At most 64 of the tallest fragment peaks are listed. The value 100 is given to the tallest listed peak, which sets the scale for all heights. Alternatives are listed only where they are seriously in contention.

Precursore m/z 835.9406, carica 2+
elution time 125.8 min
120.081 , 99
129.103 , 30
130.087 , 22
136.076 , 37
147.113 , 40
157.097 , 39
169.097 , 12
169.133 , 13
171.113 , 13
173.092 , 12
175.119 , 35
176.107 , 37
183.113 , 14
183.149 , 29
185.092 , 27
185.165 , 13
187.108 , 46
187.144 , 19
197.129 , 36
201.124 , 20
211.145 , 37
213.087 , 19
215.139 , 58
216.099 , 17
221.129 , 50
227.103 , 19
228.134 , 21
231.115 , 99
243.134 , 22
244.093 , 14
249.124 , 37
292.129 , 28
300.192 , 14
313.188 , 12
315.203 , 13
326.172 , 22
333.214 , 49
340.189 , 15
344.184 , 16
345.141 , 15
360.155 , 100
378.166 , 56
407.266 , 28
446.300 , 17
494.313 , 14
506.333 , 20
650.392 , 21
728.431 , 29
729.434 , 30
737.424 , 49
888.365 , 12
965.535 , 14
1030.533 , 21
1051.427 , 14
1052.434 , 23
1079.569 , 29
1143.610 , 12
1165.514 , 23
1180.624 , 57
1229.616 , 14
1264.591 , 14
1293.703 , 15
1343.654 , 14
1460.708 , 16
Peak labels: y1+ +K 147.11; y2+ +K(+58.01) 333.21; y3+ +I 446.30; y5+ +GF 650.39; y6+ +S 737.42; y8+ +EV 965.54; y9+ +N 1079.57; y10+ +T 1180.62; y11+ +I 1293.70; b2+ +FT 249.12; b3+ +E 378.17; y1-H2O+ 129.10; y1-NH3+ 130.09; y2-H2O+ 315.20; b2-H2O+ 231.12; b3-H2O+ 360.16; a2+ 221.13; internal VS-H2O 169.10; internal VS 187.11; internal IT-CO 187.14; internal IT-H2O 197.13; internal IT 215.14; internal TN 216.10; internal EI 243.13; internal NE 244.09; internal SGF 292.13; internal IK(+58.01) 300.19; internal TEI-H2O 326.17; internal TEI 344.18; internal TNE 345.14; Imm-F 120.08
ID: FTEITNEVSGFIK(+58.01)K (prob. 75%)
Neutral mass: 1669.867 Da

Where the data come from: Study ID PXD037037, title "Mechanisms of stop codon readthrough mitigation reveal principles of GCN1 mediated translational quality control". Organisms in this study: Caenorhabditis elegans and Homo sapiens. The study examines how metazoan cells clear proteins made by stop codon readthrough into the 3′UTR, involving the BAG6 chaperone complex and the ribosome collision sensor GCN1. Proteomics covers affinity pull-downs (GFP-Trap interactome and mRNA pull-down of a YFP reporter) from C. elegans and samples from human HEK293 cells. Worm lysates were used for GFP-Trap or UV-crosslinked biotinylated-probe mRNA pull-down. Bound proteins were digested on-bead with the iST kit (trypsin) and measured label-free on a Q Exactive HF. Enzyme: trypsin. Spectra were recorded on Q Exactive HF using HCD fragmentation.